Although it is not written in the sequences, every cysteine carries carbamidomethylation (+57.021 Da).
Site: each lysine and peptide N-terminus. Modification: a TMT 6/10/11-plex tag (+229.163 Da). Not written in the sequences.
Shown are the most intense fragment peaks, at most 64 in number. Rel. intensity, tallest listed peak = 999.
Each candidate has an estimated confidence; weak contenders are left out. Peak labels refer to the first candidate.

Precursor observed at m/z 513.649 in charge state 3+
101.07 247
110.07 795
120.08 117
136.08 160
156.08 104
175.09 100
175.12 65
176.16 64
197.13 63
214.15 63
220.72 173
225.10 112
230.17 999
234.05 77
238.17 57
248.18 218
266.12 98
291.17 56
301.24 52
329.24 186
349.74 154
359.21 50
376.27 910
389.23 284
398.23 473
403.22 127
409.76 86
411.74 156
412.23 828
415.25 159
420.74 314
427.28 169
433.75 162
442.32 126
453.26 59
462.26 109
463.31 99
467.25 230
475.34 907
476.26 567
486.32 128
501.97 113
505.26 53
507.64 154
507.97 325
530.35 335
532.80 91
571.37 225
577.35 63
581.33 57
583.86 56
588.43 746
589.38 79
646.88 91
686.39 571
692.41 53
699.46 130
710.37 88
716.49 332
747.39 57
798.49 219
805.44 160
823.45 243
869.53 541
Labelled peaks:
ion	m/z
y(1)	376.27
y(2)	475.34
y(2)(2+)	238.17
y(3)	588.43
y(4)	716.49
y(5)(2+)	427.28
b(1)	329.24
b(2)	442.32
b(3)	571.37
b(4)	686.39
b(5)	823.45
b(5)(2+)	412.23
b(6)(2+)	476.26
b(7)(2+)	532.80
y(4)-NH3	699.46
b(5)-H2O	805.44
b(5)-H2O(2+)	403.22
b(6)-H2O(2+)	467.25
a(1)	301.24
precursor-H2O(3+)	507.64
precursor-NH3(3+)	507.97
int. HQ	266.12
imm(Q)	101.07
imm(H)	110.07
intact tag	230.17
Peptide: VLEN[+0.9840]HQLVK
Chance of being right: 0.99
Modified residues: deamidation on N4 | Molecular formula: C64[13C]8H121N15[15N]2O19 | Calculated mass: 1537.9234 Da | Explained intensity: 63% | Species: Oceanidesulfovibrio marinus | Observed mass: 1537.925 Da | Residues the ladder does not order: none

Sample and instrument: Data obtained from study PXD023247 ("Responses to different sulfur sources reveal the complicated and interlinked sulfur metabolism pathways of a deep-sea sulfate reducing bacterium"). The specimen is from Oceanidesulfovibrio marinus. Recorded for this sample: run type: fraction series; strain: CS1; material: cells. The enzyme used for digestion was trypsin. Peptides were fragmented with HCD and the spectra were recorded on Q Exactive Plus.